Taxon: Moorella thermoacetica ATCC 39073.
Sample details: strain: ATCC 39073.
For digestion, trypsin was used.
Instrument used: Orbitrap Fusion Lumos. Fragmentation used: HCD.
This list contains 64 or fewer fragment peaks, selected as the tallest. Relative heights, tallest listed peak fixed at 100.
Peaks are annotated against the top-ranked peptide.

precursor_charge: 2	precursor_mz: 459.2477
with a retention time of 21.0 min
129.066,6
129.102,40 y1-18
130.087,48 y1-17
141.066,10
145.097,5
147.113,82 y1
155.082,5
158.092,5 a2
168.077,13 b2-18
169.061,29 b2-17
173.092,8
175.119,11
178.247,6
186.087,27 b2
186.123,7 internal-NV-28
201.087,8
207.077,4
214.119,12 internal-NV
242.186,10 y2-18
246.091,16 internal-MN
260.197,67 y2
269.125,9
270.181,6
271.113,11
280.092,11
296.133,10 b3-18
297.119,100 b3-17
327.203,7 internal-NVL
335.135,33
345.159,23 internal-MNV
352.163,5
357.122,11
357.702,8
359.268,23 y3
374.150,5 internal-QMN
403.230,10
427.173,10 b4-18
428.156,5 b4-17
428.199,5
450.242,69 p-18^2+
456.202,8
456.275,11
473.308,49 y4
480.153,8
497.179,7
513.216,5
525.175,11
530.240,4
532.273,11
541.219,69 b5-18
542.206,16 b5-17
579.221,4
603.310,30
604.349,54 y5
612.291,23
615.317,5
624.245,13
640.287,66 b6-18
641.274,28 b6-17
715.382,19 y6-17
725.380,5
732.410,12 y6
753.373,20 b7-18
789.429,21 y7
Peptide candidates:
1) QGQMNVLK, near certain, 99%
Formula: C38H68N12O12S
Theoretical neutral mass: 916.4800 Da
Precursor mass error: +0.9 ppm
Bond coverage: 7 of 7
Organism: Moorella thermoacetica
Observed mass: 916.481 Da